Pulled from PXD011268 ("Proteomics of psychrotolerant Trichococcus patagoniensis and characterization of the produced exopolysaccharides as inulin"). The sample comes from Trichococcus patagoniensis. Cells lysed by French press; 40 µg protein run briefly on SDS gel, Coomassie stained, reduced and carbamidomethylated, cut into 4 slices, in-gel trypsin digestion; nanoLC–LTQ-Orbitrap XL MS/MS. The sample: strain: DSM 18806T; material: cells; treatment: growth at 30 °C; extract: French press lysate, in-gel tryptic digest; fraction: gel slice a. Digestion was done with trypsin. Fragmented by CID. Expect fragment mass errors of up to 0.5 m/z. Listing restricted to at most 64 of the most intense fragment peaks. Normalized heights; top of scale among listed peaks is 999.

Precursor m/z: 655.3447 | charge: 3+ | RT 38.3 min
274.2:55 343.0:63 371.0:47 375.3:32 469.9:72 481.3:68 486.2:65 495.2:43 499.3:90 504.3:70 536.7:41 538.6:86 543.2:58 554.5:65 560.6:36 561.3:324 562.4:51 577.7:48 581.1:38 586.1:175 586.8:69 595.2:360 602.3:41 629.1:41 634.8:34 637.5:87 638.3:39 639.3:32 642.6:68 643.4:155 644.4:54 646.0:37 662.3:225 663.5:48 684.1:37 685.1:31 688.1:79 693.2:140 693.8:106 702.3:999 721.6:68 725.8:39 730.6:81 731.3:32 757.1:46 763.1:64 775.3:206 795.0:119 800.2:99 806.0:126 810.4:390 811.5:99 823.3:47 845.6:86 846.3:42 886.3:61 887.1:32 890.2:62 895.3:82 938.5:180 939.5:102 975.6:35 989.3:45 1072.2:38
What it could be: {"TNNM(+15.99)KDGIVSLITGETVR": "99%"}
PTMs: oxidation on M4
Theoretical neutral mass: 1963.0044 Da
Precursor error: +4.0 ppm
Intensity explained: 48%
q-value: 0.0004
Organism: Trichococcus patagoniensis
Observed mass: 1963.012 Da
Order not shown by the fragments: T1-I8
Annotation: 702.3 b_13++ or b_6-H2O; 595.2 b_11++; 561.3 y_5; 662.3 y_6; 775.3 y_7; 586.1 b_11-H2O++ or y_11-NH3++; 693.8 b_13-NH3++ or b_13-H2O++; 538.6 b_10++; 895.3 b_17++; 730.6 b_14++; 504.3 y_4; 890.2 b_8; 274.2 y_2; 562.4 y_5 isotope; 663.5 y_6 isotope; 495.2 b_9++; 975.6 y_9; 375.3 y_3